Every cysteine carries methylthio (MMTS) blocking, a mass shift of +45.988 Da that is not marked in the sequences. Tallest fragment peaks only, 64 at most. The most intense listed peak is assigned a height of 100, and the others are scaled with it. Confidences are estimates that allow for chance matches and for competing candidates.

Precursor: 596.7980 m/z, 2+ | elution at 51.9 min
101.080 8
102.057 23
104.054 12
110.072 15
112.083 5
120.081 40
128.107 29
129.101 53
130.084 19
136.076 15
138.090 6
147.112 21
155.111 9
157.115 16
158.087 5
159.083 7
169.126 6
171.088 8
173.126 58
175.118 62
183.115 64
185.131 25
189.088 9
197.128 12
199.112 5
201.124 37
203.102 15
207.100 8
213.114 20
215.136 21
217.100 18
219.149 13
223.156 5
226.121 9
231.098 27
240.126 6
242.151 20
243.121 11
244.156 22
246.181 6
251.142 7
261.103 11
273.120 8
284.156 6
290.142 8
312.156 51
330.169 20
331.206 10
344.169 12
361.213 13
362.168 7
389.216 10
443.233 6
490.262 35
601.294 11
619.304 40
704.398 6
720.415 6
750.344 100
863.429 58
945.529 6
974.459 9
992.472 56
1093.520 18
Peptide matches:
1. VTEIMETVDR (99%)
Precursor mass error: +0.8 ppm | Matched intensity: 56% | Precursor neutral mass: 1191.581 Da | Order not shown by the fragments: V8-D9
Assignments: [(102.057, "Imm-E"), (104.054, "Imm-M"), (173.126, "a2+"), (175.118, "y1+"), (183.115, "b2-H2O+"), (201.124, "b2+"), (203.102, "TE-CO internal"), (231.098, "TE internal"), (273.120, "y2-NH3+"), (312.156, "b3-H2O+"), (330.169, "b3+"), (389.216, "y3+"), (490.262, "y4+"), (601.294, "y5-H2O+"), (619.304, "y5+"), (750.344, "y6+"), (863.429, "y7+"), (974.459, "y8-H2O+"), (992.472, "y8+"), (1093.520, "y9+")]

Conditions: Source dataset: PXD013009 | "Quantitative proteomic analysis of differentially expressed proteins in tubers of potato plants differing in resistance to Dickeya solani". Sample source (organism): Solanum tuberosum. Conditions of this sample: material: tuber tissue. Protein digestion was performed with trypsin. Spectra from Q Exactive.